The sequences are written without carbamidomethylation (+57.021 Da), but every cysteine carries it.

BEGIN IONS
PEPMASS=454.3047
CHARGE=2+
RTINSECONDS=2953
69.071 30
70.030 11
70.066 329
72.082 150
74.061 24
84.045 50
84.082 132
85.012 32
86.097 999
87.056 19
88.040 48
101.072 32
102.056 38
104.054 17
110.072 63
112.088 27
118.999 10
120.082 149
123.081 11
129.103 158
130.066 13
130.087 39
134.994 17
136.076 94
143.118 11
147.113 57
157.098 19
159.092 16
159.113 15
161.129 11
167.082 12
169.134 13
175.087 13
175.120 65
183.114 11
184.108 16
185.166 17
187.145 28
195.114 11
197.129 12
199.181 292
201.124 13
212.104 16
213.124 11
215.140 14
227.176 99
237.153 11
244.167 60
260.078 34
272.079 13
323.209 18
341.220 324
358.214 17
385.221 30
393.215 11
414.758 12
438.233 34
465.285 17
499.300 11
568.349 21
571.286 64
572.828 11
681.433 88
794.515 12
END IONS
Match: IILLNPPK
Posterior probability: 99%
Modifications: none
Monoisotopic mass: 906.5902 Da
Precursor error: +5.1 ppm
Backbone bonds with an ion: 6 of 7
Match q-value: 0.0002
Measured neutral mass: 906.595 Da
Stretches of unproven order: L4-N5
Fragment annotation: [(86.097, "L/I immonium"), (70.066, "P immonium"), (341.220, "y3"), (199.181, "a2"), (129.103, "y1-H2O"), (84.082, "K-NH3 immonium"), (227.176, "b2"), (681.433, "y6"), (244.167, "y2"), (147.113, "y1"), (130.087, "y1-NH3"), (438.233, "y4-NH3"), (568.349, "y5"), (87.056, "N immonium"), (323.209, "y3-H2O"), (184.108, "internal NP-CO"), (212.104, "internal NP"), (794.515, "y7"), (195.114, "internal PP")]

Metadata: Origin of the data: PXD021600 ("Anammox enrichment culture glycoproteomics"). Species in the dataset: Candidatus Kuenenia stuttgartensis and Candidatus Brocadia sapporoensis. Digestion: trypsin. Instrument used: Q Exactive. Fragmentation used: HCD.